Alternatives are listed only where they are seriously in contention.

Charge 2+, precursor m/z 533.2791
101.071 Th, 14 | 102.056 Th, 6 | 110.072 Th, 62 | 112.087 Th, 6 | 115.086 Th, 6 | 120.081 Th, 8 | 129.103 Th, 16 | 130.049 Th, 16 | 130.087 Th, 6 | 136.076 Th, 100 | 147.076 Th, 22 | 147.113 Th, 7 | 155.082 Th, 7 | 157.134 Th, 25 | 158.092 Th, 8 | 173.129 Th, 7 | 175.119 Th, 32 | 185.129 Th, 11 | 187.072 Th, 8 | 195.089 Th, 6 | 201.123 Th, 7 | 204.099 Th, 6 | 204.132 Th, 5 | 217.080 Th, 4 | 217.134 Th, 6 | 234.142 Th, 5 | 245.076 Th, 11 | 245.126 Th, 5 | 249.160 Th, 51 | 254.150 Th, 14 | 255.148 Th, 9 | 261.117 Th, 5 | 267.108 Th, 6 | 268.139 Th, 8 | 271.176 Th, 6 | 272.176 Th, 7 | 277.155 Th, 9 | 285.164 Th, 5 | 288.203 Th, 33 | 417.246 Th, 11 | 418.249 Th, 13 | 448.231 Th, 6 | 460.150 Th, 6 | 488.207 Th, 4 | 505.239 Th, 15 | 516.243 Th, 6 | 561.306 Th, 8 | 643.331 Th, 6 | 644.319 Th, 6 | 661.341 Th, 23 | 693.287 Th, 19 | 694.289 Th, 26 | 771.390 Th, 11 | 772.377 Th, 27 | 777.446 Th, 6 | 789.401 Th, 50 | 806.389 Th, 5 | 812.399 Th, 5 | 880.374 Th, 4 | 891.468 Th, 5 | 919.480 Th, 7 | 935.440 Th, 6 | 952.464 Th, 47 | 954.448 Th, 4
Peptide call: IYQRPFGGQ [0.99]
Modified residues: none | Monoisotopic mass: 1064.5403 Da | Share of listed intensity explained: 49% | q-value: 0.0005
Ions assigned: y1 = 147.08; y2 = 204.10; y3 = 261.12; y5 = 505.24; y6 = 661.34; y7 = 789.40; y8 = 952.46; b2 = 277.16; b8 = 919.48; y1-NH3 = 130.05; y2-NH3 = 187.07; y6-NH3 = 644.32; y7-NH3 = 772.38; y8-NH3 = 935.44; a2 = 249.16; int PF-CO = 217.13; int PF = 245.13; int YQR = 448.23; imm. Q = 101.07; imm. R-NH3 = 112.09; imm. F = 120.08; imm. Y = 136.08

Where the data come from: Cleaved with trypsin. Peptides were fragmented with HCD and the spectra were recorded on Q Exactive HF.